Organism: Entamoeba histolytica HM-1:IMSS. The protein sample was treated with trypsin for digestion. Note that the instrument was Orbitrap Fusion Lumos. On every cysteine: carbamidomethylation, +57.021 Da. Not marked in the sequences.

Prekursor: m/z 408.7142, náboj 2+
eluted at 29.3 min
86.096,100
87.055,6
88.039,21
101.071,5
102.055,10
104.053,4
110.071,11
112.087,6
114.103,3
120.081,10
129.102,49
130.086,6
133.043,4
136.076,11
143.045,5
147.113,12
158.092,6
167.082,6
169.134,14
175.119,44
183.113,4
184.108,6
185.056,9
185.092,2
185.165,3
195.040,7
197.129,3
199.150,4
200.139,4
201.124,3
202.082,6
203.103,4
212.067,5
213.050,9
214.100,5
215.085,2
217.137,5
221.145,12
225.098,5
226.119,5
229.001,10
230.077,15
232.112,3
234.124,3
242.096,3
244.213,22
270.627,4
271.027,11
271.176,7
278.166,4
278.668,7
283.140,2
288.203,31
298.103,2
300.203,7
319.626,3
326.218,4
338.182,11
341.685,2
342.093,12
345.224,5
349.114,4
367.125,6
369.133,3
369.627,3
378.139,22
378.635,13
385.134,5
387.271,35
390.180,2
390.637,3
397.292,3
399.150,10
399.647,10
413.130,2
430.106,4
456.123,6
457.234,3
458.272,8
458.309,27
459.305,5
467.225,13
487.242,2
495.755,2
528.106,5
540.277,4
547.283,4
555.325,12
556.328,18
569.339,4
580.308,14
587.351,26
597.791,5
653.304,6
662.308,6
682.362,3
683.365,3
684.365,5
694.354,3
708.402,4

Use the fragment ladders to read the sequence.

The 2+ precursor at m/z 408.7142 corresponds to a neutral mass of 815.414 Da.

Starting from water plus a proton (19.018), the y series reads from the C-terminus:
y1 175.119: +156.101 = R
y2 288.203: +113.084 = L/I
y3 387.271: +99.068 = V
y4 458.309: +71.038 = A
y5 587.351: +129.042 = E
Gap between the last y ion and the whole peptide (MH+): 229.07 = a mass that would fit D + N

Result: [229.07]EAVLR, incomplete where a mass is shown. L = Leu or Ile.

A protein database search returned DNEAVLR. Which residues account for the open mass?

DN weighs 229.070, for the gap of 229.07.
Calculated mass 815.414 Da; observed 815.414 Da.

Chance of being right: 0.99
Peak identities: y1 (175.119) | y2 (288.203) | y3 (387.271) | y4 (458.309) | y5 (587.351) | b2 (230.077) | y1-NH3 (158.092) | y2-NH3 (271.176) | y4-NH3 2+ (221.145) | y5-H2O (569.339) | y6-NH3 (684.365) | b2-H2O (212.067) | b2-NH3 (213.050) | b3-NH3 (342.093) | b4-NH3 (413.130) | a1 (88.039) | a2 (202.082) | L/I immonium (86.096) | N immonium (87.055) | E immonium (102.055) | R-NH3 immonium (112.087)